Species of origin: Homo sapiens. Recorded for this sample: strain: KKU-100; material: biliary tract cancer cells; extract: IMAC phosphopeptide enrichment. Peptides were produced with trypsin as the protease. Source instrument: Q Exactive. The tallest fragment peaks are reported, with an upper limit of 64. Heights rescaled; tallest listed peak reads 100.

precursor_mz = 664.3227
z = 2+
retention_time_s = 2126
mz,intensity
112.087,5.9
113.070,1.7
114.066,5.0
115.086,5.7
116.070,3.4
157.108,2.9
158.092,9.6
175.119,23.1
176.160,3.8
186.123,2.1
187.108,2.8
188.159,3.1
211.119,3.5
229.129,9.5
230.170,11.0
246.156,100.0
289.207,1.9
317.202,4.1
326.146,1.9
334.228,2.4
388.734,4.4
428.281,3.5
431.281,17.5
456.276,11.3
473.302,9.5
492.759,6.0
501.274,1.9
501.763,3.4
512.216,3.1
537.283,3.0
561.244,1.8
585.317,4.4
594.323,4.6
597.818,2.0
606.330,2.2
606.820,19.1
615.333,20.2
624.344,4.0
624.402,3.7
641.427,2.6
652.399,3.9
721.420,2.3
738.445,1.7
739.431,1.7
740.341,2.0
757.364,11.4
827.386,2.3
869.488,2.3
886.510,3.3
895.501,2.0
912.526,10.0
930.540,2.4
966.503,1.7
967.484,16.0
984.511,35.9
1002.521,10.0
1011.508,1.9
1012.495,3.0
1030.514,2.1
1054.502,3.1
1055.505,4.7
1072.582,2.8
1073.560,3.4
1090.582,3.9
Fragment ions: 112.087 -> imm R-NH3; 157.108 -> y1-H2O; 158.092 -> y1-NH3; 175.119 -> y1; 229.129 -> y2-NH3; 230.170 -> intact tag; 246.156 -> y2; 289.207 -> a1; 317.202 -> b1; 456.276 -> b2-NH3; 473.302 -> b2; 492.759 -> b7-H3PO4++; 561.244 -> y5-H3PO4; 615.333 -> parent-H3PO4++; 652.399 -> b4-NH3; 738.445 -> b5-H3PO4; 757.364 -> y7-H3PO4; 869.488 -> b6-H3PO4; 984.511 -> b7-H3PO4
Candidates:
* [TMT6plex]-SRPVS[Phospho]MDAR (confidence 99%)
Modified residues: a TMT 6/10/11-plex tag on the N-terminus and phosphorylation on S5
Chemical formula: C48[13C]4H92N16[15N]O19PS
Matched intensity: 58%
Bonds covered: 4 of 8
Organism: Homo sapiens
Order taken from the database: P3-D7